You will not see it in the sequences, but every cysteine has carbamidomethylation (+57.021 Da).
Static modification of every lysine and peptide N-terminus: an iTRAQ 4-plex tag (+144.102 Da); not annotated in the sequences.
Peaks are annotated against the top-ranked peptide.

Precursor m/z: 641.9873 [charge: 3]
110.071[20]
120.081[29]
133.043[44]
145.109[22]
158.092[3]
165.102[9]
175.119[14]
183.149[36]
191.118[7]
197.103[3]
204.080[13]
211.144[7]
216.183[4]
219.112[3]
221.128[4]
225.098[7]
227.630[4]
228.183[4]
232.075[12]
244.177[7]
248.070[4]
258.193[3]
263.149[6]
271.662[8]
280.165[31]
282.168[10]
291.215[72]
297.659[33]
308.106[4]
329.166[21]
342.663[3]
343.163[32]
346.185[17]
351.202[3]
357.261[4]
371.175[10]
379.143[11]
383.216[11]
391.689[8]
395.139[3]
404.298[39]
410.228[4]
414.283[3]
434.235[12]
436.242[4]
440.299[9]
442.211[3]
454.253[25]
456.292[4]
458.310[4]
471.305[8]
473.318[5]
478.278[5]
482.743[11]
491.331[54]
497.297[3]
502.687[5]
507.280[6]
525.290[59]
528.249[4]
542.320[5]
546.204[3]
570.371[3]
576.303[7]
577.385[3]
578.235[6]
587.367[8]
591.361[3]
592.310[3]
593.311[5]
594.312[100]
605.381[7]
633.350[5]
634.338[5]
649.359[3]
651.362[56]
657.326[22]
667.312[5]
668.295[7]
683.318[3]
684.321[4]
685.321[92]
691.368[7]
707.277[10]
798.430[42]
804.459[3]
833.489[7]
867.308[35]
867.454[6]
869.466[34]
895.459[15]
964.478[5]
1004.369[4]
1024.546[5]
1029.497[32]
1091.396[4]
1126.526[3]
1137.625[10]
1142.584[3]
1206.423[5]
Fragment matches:
y1	291.22
y2	404.30
y3	491.33
y4	651.36
y5	798.43
y6	869.47
y7	1029.50
y8	1142.58
b1	282.17
b2	383.22
b3	454.25
b3^2	227.63
b4	525.29
b4^2	263.15
b5	685.32
b5^2	343.16
b6^2	391.69
b7	895.46
b8^2	528.25
b9	1126.53
y3-H2O	473.32
y4-H2O	633.35
y4-NH3	634.34
b3-H2O	436.24
b4-H2O	507.28
b5-H2O	667.31
a4	497.30
a5	657.33
PL-CO internal	183.15
AF-CO internal	191.12
AC-CO internal	204.08
PL internal	211.14
AF internal	219.11
AC internal	232.08
CS internal	248.07
FC internal	308.11
CPL internal	371.18
CAF internal	379.14
FCS internal	395.14
ACPL internal	442.21
imm. H	110.07
imm. F	120.08
imm. C(cam)	133.04
cleaved tag	145.11
Proposed peptides:
- HTAACPLCAFCSLK (almost certain, 99%)
Formula: C77[13C]6H134N22[15N]2O22S3
Theoretical neutral mass: 1922.9409 Da
Mass error: -0.4 ppm
Bond coverage: 13 of 13
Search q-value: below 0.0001
From protein: Acrosin-binding protein (Acrbp, Q3V140)
Residues: 365-378
Protein's organism: Mus musculus
Measured neutral mass: 1922.940 Da

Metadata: The specimen is from Mus musculus. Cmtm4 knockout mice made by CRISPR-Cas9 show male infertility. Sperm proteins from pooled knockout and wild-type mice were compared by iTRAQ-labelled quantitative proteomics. Recorded for this sample: material: sperm; itraq mix: Cmtm4 knockout and wild type. Protein cleavage by trypsin. For these measurements the instrument was Q Exactive.